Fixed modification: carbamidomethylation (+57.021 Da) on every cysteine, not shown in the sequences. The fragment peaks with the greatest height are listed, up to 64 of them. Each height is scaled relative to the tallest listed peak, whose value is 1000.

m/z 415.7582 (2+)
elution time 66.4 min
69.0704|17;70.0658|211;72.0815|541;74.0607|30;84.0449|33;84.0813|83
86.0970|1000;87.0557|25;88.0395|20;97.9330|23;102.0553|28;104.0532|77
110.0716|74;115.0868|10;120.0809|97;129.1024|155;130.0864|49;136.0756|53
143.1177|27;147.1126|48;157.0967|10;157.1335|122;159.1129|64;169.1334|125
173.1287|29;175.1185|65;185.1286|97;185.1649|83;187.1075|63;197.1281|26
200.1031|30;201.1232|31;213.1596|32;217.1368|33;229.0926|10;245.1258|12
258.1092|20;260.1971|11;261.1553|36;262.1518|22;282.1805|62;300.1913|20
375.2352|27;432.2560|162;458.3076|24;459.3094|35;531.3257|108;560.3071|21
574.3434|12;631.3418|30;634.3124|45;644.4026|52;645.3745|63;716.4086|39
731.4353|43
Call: VSLVGLSR [0.99]
Calculated mass: 829.5022 Da | Mass error: -0.4 ppm | Share of listed intensity explained: 60% | Cleavages seen: 7 of 7 | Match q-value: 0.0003 | From protein: COMM domain-containing protein (NEMVEDRAFT_v1g116741, A7SFX4) | Location: 86-93 | Taxon: Nematostella vectensis | Precursor neutral mass: 829.502 Da | Residues the ladder does not order: none
Labelled peaks:
175.1185	y1 +R
262.1518	y2 +S
375.2352	y3 +L
432.2560	y4 +G
531.3257	y5 +V
644.4026	y6 +L
731.4353	y7 +S
187.1075	b2 +VS
300.1913	b3 +L
245.1258	y2-NH3
282.1805	b3-H2O
159.1129	a2
129.1024	internal VG-CO
157.0967	internal VG
173.1287	internal SL-CO
185.1649	internal LV-CO
201.1232	internal SL
213.1596	internal LV
72.0815	imm V
86.0970	imm L/I

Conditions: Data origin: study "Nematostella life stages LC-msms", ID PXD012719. The specimen is from Nematostella vectensis. The peptides come from proteins digested with trypsin. Tandem mass spectra were obtained on Q Exactive by means of HCD fragmentation.